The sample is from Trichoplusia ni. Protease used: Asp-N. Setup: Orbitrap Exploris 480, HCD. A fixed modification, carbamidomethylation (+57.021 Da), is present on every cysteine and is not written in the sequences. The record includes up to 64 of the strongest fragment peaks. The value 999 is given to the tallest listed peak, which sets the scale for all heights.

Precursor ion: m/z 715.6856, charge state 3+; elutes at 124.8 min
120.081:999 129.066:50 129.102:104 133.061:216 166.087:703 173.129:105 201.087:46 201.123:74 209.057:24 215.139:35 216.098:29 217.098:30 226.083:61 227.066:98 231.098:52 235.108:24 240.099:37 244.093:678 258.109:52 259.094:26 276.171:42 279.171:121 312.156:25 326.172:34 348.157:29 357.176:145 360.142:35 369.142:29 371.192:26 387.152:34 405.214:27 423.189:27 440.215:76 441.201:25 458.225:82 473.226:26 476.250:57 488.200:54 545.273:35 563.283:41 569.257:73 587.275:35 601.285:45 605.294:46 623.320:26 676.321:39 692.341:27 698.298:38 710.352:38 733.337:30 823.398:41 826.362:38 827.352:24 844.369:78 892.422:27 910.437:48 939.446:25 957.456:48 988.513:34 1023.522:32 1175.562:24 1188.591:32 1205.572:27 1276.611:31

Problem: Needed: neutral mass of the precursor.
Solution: 2144.035 Da, i.e. (m/z − 1.00728) × 3.

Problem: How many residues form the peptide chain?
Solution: Peptide length = 18 residues.

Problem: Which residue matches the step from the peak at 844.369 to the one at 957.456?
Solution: The difference is 113.087, which corresponds to leucine or isoleucine (L/I), residue mass 113.084.

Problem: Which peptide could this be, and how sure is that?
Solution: DQLTEEQIAEFKEAFSLF (confidence 0.99)

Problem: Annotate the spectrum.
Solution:
166.09  y1+
279.17  y2+
988.51  y8+
1188.59  y10+
244.09  b2+
357.18  b3+
458.23  b4+
844.37  b7+
957.46  b8+
226.08  b2-H2O+
227.07  b2-NH3+
440.22  b4-H2O+
441.20  b4-NH3+
569.26  b5-H2O+
698.30  b6-H2O+
826.36  b7-H2O+
939.45  b8-H2O+
216.10  a2+
173.13  int(SL-CO)
201.09  int(AE)
201.12  int(SL)
215.14  int(LT)
217.10  int(FS-H2O)
231.10  int(TE)
235.11  int(FS)
240.10  int(EQ-H2O)
258.11  int(EQ)
259.09  int(EE)
276.17  int(FK)
348.16  int(AEF)
360.14  int(TEE)
369.14  int(EEQ-H2O)
371.19  int(EQI)
387.15  int(EEQ)
405.21  int(EFK)
473.23  int(LTEE)
476.25  int(AEFK)
488.20  int(TEEQ)
120.08  imm F